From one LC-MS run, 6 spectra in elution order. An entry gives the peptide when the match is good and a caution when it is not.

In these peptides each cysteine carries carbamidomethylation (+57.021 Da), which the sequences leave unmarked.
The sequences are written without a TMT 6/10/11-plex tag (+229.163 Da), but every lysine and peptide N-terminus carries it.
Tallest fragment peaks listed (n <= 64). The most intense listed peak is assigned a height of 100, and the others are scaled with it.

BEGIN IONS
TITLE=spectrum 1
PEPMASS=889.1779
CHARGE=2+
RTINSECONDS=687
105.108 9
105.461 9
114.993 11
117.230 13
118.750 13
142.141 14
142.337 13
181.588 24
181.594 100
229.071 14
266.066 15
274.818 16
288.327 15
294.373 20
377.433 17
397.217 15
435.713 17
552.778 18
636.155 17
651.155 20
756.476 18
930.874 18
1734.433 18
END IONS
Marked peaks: no assignments
Possible peptides: not identified

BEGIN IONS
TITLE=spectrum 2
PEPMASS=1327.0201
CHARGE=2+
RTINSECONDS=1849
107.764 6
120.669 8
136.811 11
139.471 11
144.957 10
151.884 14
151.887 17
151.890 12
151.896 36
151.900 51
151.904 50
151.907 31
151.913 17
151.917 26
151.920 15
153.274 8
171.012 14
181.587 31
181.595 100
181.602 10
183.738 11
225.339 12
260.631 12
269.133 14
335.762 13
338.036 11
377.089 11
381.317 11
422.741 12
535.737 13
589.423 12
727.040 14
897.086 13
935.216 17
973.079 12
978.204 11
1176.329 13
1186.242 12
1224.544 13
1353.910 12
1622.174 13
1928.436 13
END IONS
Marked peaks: no assignments
Possible peptides: unknown

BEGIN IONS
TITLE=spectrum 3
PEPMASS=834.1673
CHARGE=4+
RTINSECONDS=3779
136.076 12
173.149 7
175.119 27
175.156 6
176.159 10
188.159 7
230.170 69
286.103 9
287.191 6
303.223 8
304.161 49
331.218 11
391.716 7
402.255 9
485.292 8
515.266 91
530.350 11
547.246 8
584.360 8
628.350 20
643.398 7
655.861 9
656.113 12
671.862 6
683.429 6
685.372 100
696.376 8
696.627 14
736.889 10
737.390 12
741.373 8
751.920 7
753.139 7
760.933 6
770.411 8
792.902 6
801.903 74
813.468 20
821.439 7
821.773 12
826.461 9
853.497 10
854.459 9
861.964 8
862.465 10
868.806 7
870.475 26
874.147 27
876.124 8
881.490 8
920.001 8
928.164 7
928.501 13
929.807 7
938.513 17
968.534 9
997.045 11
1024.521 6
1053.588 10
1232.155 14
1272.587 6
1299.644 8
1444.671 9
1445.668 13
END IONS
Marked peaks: no assignments
Possible peptides: no reliable match

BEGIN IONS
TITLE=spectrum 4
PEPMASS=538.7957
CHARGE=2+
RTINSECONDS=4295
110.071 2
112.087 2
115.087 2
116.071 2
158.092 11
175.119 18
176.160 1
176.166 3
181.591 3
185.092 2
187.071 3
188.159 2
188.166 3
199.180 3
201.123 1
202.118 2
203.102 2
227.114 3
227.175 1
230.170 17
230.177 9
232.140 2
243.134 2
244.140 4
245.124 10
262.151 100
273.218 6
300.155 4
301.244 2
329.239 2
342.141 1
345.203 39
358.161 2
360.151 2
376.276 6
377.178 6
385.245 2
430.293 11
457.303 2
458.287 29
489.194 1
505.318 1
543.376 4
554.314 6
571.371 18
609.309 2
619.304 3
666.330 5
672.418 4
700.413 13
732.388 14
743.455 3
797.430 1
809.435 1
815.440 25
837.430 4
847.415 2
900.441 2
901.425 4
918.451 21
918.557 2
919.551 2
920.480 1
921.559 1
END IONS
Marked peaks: [(175.119, "y1 +R"), (262.151, "y2 +S"), (377.178, "y3 +D"), (619.304, "y5 +LE"), (732.388, "y6 +I"), (345.203, "b1 +D"), (458.287, "b2 +I"), (571.371, "b3 +L"), (700.413, "b4 +E"), (815.440, "b5 +D"), (158.092, "y1-NH3"), (244.140, "y2-H2O"), (245.124, "y2-NH3"), (360.151, "y3-NH3"), (489.194, "y4-NH3"), (797.430, "b5-H2O"), (430.293, "a2"), (543.376, "a3"), (672.418, "a4"), (199.180, "IL-CO internal"), (227.175, "IL internal"), (243.134, "LE internal"), (358.161, "LED internal"), (112.087, "immonium R-NH3"), (230.170, "intact tag")]
Possible peptides:
* DILEDSR (favoured)

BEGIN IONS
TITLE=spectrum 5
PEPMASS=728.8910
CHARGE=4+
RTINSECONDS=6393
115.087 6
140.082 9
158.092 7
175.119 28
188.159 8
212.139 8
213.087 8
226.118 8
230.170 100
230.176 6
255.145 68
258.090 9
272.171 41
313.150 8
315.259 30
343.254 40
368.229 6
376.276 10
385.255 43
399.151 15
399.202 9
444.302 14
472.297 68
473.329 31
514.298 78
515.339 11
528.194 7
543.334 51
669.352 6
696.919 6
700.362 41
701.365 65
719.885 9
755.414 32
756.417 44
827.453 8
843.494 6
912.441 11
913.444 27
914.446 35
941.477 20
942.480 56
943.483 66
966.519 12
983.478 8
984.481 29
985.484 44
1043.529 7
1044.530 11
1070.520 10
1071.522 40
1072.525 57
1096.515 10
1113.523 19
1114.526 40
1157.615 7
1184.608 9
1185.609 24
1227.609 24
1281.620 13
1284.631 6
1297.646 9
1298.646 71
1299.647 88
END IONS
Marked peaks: [(376.276, "y1 +K"), (473.329, "y2 +P"), (843.494, "y5 +PCL"), (669.352, "b4"), (966.519, "b7 +SPL"), (700.362, "b11-H2O(2+)"), (230.170, "intact tag")]
Possible peptides:
* SSHQSPLPEPQSPGVPGASPCLPK (uncertain)
Likely interfering peptide: LEAPDADELPR [z=2] - y1 175.119, y2 272.171, y3 385.255, b2 472.297, y4 514.298, b3 543.334, b5 755.414, y8 912.441, b7 941.477, y9 983.478, b8 1070.520

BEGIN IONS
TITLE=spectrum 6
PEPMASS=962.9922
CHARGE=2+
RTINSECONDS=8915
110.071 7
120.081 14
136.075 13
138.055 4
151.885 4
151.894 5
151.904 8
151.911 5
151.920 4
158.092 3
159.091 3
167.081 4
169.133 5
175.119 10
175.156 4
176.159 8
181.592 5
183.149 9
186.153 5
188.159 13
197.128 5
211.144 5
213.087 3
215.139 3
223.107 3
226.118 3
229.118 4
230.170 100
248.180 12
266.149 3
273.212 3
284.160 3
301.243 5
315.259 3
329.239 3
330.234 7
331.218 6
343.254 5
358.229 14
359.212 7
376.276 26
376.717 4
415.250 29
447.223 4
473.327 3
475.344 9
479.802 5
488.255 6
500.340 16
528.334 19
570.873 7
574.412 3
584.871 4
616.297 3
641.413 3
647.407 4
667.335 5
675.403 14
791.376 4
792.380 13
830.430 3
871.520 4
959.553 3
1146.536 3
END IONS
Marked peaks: no assignments
Possible peptides: no confident match

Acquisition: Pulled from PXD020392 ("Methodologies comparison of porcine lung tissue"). The sample is from Sus scrofa domesticus. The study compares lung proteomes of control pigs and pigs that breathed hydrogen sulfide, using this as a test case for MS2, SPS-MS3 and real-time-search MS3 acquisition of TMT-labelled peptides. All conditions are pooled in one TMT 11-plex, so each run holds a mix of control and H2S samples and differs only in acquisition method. Recorded for this sample: material: lung tissue; tmt mix: control and hydrogen sulfide inhalation lung samples; fraction: fraction 4. The protease here was trypsin. Instrument and fragmentation method: Orbitrap Fusion Lumos, HCD.